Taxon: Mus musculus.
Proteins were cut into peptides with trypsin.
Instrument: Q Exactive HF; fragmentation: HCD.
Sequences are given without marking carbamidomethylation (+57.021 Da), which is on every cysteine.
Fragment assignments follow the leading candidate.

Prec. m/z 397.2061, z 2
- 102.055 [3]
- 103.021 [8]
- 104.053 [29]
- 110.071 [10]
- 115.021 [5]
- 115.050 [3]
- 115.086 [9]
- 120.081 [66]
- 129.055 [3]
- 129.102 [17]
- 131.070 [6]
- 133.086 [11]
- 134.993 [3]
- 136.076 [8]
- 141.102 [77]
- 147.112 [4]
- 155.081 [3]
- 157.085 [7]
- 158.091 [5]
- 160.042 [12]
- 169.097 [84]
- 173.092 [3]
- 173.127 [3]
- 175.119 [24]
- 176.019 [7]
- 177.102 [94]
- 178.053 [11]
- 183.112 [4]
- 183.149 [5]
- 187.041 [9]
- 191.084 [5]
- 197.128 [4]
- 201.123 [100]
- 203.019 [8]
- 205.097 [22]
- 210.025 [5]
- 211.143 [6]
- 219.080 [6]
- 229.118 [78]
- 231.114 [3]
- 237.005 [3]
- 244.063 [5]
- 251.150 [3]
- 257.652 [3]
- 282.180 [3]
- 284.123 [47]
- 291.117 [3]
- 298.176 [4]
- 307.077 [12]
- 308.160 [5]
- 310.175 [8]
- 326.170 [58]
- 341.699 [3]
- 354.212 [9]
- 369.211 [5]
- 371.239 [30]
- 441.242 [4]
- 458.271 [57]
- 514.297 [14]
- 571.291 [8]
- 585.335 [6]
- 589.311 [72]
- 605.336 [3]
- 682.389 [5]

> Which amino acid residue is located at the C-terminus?
R = arginine.

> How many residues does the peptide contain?
Peptide length = 7 residues.

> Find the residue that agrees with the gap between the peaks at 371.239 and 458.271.
Gap: 87.032 | Match: serine (S) | Residue mass: 87.032

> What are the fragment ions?
175.119,y1 +R
371.239,y3 +PV
458.271,y4 +S
589.311,y5 +M
205.097,b2 +GF
158.091,y1-NH3
354.212,y3-NH3
441.242,y4-NH3
177.102,a2
104.053,Imm-M
120.081,Imm-F

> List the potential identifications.
GFMSPVR
Confidence: very strong

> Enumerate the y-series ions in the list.
y1, y3, y4 and y5.

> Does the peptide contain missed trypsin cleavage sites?
Zero.